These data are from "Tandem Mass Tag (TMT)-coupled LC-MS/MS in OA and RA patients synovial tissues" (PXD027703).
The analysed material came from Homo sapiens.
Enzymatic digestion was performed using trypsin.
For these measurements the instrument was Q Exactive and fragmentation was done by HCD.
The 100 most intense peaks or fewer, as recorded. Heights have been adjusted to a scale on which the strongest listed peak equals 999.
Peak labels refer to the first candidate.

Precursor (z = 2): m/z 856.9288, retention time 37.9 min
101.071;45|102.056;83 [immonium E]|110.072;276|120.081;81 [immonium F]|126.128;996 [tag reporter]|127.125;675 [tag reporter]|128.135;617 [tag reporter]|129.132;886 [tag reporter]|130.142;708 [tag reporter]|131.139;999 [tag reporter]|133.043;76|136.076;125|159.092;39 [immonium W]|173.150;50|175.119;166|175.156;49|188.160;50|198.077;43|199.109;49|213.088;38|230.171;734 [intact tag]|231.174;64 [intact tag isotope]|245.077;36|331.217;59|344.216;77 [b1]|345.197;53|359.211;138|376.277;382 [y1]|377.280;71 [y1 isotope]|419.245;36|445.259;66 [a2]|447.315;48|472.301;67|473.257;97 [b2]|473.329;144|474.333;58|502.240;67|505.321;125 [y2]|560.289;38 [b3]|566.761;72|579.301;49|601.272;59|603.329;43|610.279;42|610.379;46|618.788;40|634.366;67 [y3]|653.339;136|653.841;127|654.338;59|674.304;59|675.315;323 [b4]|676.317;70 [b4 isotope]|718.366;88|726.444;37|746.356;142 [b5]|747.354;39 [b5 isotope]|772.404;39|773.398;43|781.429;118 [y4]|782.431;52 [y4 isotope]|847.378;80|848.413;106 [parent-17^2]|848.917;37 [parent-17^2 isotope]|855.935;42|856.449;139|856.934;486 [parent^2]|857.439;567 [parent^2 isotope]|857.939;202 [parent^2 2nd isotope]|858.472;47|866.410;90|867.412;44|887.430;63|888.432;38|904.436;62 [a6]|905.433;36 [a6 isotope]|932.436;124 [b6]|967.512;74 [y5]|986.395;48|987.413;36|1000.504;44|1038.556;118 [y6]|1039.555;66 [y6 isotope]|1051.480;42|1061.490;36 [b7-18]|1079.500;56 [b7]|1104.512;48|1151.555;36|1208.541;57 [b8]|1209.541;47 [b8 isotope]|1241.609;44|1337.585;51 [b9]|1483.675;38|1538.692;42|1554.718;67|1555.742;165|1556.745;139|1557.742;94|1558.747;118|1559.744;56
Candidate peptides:
#1 [+229.1629]-NESDAWFEEK[+229.1629] | 0.99
Mods: a TMT 6/10/11-plex tag on the N-terminus and a TMT 6/10/11-plex tag on K10 | Elemental formula: C71[13C]8H115N15[15N]2O25 | Calculated monoisotopic mass: 1711.8459 Da | Cleavages seen: 9 of 9 | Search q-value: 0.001 | Measured neutral mass: 1711.843 Da | Specificity: one end was not made by the enzyme | Order taken from the database: none